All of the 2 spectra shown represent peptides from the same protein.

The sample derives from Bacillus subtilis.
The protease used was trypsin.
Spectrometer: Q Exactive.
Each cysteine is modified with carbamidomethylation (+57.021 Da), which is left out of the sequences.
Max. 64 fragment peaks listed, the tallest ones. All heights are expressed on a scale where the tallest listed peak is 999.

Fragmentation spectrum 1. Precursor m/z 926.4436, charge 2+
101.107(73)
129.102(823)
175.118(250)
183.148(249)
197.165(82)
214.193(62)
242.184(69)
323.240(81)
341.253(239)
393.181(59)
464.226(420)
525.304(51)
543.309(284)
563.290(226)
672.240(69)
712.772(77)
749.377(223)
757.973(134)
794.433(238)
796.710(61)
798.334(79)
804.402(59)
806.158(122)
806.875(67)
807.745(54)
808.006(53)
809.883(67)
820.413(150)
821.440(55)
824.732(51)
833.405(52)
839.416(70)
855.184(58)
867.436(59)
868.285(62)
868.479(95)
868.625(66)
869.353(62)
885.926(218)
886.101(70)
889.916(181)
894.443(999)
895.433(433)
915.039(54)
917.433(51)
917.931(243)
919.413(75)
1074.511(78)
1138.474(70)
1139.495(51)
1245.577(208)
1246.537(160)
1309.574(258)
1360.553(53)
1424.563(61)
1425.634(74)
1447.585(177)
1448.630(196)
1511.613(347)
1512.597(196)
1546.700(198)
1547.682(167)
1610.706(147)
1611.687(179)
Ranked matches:
1. KIVSDGNGM[Oxidation]NAWVAW[Dioxidation]R - strong
Fragment assignments: 101.107 = a1; 175.118 = y1; 214.193 = a2; 242.184 = b2; 323.240 = b3-H2O; 341.253 = b3; 393.181 = y2; 464.226 = y3; 525.304 = b5-H2O; 543.309 = b5; 563.290 = y4; 749.377 = y5; 820.413 = y6; 894.443 = parent-CH4SO 2+; 917.433 = parent-H2O 2+; 917.931 = parent-NH3 2+; 1074.511 = y9-CH4SO; 1245.577 = y11-CH4SO; 1309.574 = y11; 1511.613 = y13; 1546.700 = y14-CH4SO; 1610.706 = y14

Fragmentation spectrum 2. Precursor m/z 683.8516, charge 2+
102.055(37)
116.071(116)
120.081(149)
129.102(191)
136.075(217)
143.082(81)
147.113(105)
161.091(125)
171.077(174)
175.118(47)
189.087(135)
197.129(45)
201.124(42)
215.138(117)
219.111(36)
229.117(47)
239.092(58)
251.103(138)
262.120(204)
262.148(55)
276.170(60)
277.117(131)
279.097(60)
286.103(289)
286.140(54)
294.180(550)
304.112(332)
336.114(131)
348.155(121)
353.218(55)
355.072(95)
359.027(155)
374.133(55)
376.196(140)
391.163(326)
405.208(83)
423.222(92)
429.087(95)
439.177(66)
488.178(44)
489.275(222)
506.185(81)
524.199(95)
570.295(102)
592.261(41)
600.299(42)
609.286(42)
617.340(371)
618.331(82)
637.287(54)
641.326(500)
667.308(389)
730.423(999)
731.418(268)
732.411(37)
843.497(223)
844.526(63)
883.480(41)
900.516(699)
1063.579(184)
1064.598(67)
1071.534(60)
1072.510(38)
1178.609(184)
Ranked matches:
1. STDYGILQINSR - very strong
Fragment assignments: 136.075 = Imm-Y; 161.091 = a2; 171.077 = b2-H2O; 175.118 = y1; 189.087 = b2; 251.103 = int(DY-CO); 262.148 = y2; 279.097 = int(DY); 286.103 = b3-H2O; 304.112 = b3; 376.196 = y3; 489.275 = y4; 506.185 = b5-H2O; 524.199 = b5; 600.299 = y5-NH3; 609.286 = a6; 617.340 = y5; 637.287 = b6; 730.423 = y6; 843.497 = y7; 900.516 = y8; 1063.579 = y9; 1178.609 = y10

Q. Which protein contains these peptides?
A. Lysozyme C (LYZ, P00698, Gallus gallus).

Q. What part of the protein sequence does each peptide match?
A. STDYGILQINSR (68-79), KIVSDGNGMNAWVAWR (115-130).

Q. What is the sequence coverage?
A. They cover 28 of 147 residues (19%).